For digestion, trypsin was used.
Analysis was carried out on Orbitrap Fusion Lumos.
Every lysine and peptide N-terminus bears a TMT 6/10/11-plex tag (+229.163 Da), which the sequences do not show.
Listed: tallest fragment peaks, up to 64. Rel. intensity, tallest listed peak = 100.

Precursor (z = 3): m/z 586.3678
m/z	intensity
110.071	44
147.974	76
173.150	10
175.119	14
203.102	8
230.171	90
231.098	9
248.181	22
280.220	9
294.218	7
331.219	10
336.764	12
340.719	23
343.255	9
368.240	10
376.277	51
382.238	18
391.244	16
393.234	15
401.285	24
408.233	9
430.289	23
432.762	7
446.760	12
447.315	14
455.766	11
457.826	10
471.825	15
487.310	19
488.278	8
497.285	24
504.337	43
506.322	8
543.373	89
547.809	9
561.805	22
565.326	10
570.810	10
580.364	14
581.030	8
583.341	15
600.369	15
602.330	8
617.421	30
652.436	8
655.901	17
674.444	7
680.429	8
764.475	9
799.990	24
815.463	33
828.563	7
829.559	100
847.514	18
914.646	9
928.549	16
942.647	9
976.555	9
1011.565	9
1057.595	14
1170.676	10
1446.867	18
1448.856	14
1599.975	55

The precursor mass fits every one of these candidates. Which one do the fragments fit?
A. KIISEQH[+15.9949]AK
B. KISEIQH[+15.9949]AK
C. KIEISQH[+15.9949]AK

Best fit: C
Matches among the b and y ions: 7 for A, 7 for B and 13 for C.

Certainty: high, 90%
Peak assignments: b3 (829.559) | tag ion (230.171) | y1 (376.277) | Imm-H (110.071) | y5 (815.463) | y2-17 (430.289) | b7^2 (655.901) | y6 (928.549) | b4^2 (471.825) | y3-17 (583.341) | y3 (600.369) | y2 (447.315) | precursor-18^3 (580.364) | y7 (1057.595) | y6-18^2 (455.766) | y8 (1170.676) | a4 (914.646) | b4 (942.647) | y5^2 (408.233) | b1^2 (294.218)